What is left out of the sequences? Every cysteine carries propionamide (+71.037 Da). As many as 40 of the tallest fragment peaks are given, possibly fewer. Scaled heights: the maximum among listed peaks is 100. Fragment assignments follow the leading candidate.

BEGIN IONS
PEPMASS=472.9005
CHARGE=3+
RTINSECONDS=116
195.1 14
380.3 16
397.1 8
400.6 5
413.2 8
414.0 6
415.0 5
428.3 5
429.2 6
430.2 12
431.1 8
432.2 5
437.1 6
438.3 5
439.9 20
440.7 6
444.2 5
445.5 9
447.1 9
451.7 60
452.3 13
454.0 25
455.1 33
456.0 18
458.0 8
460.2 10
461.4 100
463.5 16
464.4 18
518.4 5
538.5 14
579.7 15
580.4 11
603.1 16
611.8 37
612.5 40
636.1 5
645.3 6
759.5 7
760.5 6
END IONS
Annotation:
518.4 y(5)
759.5 y(8) +PGS
380.3 y(8)^2+
444.2 y(9)^2+ +K
538.5 y(11)^2+ +TS
611.8 y(12)^2+ +M[Oxidation]
454.0 y(13)^3+ +H
195.1 b(2) +GH
636.1 b(13)^2+
413.2 y(4)-H2O
645.3 y(7)-NH3
Possible identities:
- GHM[Oxidation]TSKPGSSVANK [confident]
Calculated monoisotopic mass: 1415.6827 Da
Mass error: -2.1 ppm
Matched intensity: 23%
Backbone bonds with an ion: 7 of 13
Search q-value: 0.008
Order not fixed by the main ion series: T4-S5, P7-S9, S10-N13

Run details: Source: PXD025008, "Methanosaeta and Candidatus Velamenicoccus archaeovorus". Recorded for this sample: run type: fraction series; organism: Methanosaeta and Candidatus Velamenicoccus archaeovorus (enrichment culture); material: cells; medium: methanogenic medium with limonene as carbon source; extract: 10 000 S pellet (10kS cells); fraction: gel slice 10. Proteins were subjected to digestion with trypsin. Instrument: LTQ Orbitrap Velos (fragmentation by CID). Expect fragment mass errors of up to 0.5 m/z.